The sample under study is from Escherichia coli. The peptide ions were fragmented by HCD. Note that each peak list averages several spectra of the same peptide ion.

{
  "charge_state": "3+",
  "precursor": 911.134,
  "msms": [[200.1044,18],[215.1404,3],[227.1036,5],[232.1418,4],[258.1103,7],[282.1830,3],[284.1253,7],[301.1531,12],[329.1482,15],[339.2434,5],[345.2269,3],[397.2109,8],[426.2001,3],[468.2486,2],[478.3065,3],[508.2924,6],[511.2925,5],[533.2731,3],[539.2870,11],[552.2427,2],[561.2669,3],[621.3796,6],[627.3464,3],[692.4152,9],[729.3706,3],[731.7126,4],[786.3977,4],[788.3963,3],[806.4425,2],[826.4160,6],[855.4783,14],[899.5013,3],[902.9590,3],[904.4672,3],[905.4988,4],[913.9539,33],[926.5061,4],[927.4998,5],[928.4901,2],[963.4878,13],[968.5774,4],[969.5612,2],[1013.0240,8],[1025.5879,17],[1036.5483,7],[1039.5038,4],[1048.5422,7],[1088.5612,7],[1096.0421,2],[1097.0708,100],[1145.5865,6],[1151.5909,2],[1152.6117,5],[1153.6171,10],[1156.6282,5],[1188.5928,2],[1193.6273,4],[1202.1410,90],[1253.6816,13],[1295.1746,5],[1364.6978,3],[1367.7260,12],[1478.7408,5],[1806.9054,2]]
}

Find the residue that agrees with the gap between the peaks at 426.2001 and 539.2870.
Measured gap 113.0869 versus residue mass 113.0841: a match to leucine or isoleucine (L/I).

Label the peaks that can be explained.
232.1418: y2 +GR | 345.2269: y3 +I | 508.2924: y4 +Y | 621.3796: y5 +L | 692.4152: y6 +A | 855.4783: y7 +Y | 1025.5879: y9 +GL | 1156.6282: y10 +M | 1253.6816: y11 +P | 627.3464: y11(2+) | 1367.7260: y12 +N | 913.9539: y17(2+) | 963.4878: y18(2+) +V | 1013.0240: y19(2+) +V | 1048.5422: y20(2+) +A | 1097.0708: y21(2+) +P | 1153.6171: y22(2+) +L | 1202.1410: y23(2+) +P | 1295.1746: y25(2+) +GE | 200.1044: b3 +AAG | 329.1482: b4 +E | 426.2001: b5 +P | 539.2870: b6 +L | 806.4425: b9 +PAV | 1364.6978: b15 | 1478.7408: b16 +N | 1088.5612: y21-NH3(2+) | 1193.6273: y23-NH3(2+) | 301.1531: a4 | 511.2925: a6 | 227.1036: internal EP | 258.1103: internal AGE | 282.1830: internal LPA | 284.1253: internal GEP | 397.2109: internal GEPL | 478.3065: internal PLPAV

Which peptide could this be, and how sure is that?
AAGEPLPAVVPAGPDNPMGLYALYIGR with a sodium ion in place of a proton (+21.982 Da); the site is not settled
Match probability: 0.99
Next best: none

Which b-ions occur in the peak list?
b3, b4, b5, b6, b9, b15 and b16.

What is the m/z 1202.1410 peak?
m/z 1202.1410 = y23(2+); the last 23 residues (PLPAVVPAGPDNPMGLYALYIGR), charge 2+.

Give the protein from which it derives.
Probable L,D-transpeptidase YbiS (ybiS, P0AAX8), residues 163 to 189.